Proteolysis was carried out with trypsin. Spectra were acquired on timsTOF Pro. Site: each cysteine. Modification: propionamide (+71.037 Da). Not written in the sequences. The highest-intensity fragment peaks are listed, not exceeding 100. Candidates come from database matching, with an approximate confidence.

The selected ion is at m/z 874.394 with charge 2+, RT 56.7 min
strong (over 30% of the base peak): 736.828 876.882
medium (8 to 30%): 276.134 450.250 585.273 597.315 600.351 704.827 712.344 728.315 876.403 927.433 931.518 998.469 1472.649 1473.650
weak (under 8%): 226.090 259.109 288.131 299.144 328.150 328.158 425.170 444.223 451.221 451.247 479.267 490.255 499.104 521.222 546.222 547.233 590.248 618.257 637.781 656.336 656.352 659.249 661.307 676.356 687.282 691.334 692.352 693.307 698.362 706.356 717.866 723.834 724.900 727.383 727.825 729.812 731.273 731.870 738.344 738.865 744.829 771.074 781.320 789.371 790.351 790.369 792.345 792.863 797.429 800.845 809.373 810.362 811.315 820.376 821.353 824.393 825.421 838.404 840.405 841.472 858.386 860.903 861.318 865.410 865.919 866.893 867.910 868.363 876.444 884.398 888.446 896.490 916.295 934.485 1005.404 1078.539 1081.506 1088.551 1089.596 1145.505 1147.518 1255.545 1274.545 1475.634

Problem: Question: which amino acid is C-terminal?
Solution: Residue: arginine (R).

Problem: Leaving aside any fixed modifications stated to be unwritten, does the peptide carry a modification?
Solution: Yes. On the peptide: oxidation on M6.

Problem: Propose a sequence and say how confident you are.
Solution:
1. FQPTEM[+15.9949]ASQDFFQR - 99%

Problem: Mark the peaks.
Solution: b(2)-NH3 at 259.109, b(2) at 276.134, internal PTE at 328.150, y(3) at 450.250, internal PTEM[+15.9949]A at 546.222, b(5)-H2O at 585.273, y(4) at 597.315, y(10)++ at 637.781, y(12)-CH4SO++ at 704.827, y(5) at 712.344, y(12)-H2O++ at 727.825, y(12)-NH3++ at 728.315, y(12)++ at 736.828, y(13)-NH3++ at 792.345, y(13)++ at 800.845, b(7) at 821.353, y(6) at 840.405, y(7) at 927.433, y(8) at 998.469, y(9)-CH4SO at 1081.506, y(9) at 1145.505, y(10) at 1274.545, y(12) at 1472.649, y(12) isotope at 1473.650

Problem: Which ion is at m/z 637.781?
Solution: The ion y(10)++ accounts for m/z 637.781: the last 10 residues (EMASQDFFQR), charge 2+.

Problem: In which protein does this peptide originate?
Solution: AP-2 complex subunit alpha-2 (AP2A2, O94973), residues 827 to 840.

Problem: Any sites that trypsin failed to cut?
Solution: No missed cleavages.

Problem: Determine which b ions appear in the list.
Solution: b2 and b7.